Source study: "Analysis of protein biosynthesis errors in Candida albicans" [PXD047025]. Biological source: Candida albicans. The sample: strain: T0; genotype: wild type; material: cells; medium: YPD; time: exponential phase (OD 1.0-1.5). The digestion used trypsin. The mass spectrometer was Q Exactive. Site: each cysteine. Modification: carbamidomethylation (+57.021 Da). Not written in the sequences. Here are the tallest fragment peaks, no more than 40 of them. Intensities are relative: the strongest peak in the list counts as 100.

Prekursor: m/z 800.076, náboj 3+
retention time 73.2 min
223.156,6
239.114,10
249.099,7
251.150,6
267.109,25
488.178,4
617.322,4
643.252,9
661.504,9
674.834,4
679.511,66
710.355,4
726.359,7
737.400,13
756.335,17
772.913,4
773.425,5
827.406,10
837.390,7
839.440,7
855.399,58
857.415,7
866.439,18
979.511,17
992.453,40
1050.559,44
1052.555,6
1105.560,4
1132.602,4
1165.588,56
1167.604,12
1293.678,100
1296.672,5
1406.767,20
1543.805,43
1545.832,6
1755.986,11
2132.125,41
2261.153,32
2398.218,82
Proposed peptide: HEGGFDLVHIKDALENTFVTR 99%
Modifications: none; Formula: C107H164N30O33; Calculated monoisotopic mass: 2397.2077 Da; Explained intensity: 83%; Bond coverage: 12 of 20; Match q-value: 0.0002; Neutral mass: 2397.206 Da
Matched peaks: y6 737.400, y7 866.439, y8 979.511, y9 1050.559, y10 1165.588, y11 1293.678, y12 1406.767, y13 1543.805, y15 1755.986, y19 2132.125, y20 2261.153, b2 267.109, b6 643.252, b7 756.335, b8 855.399, b9 992.453, b10 1105.560, b11++ 617.322, b12++ 674.834, b13++ 710.355, b2-H2O 249.099, b8-H2O 837.390, a2 239.114, a8 827.406, precursor 2398.218, internal HI-CO 223.156, internal HI 251.150